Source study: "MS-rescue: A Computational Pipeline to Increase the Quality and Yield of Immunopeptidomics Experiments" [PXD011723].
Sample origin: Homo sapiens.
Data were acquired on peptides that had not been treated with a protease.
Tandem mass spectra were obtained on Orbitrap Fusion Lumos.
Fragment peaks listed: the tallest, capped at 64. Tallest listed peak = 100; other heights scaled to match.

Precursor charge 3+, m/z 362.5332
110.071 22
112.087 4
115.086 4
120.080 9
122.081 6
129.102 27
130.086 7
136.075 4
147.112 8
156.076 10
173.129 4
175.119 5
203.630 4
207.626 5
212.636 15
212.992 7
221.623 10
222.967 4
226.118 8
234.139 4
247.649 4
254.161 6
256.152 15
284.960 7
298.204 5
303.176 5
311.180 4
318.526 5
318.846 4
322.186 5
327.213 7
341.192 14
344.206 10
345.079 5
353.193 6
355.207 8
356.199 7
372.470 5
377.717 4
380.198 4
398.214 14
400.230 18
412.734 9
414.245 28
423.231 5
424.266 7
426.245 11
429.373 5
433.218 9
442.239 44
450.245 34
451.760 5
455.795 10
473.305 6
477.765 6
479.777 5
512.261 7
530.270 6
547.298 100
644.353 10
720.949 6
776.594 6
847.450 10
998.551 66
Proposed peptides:
  SPRTPPQRF - very strong, 99%
Formula: C48H76N16O13; Mass error: -0.0 ppm; Matched intensity: 50%; Bonds covered: 6 of 8; Taxon: Homo sapiens; Measured neutral mass: 1084.578 Da
Ions assigned:
322.19 y2
450.25 y3
547.30 y4
644.35 y5
998.55 y8
341.19 b3
442.24 b4
221.62 b4^2
433.22 y3-17
530.27 y4-17
414.25 a4
226.12 internal-PQ
254.16 internal-PR
355.21 internal-PRT
112.09 imm. R-17
120.08 imm. F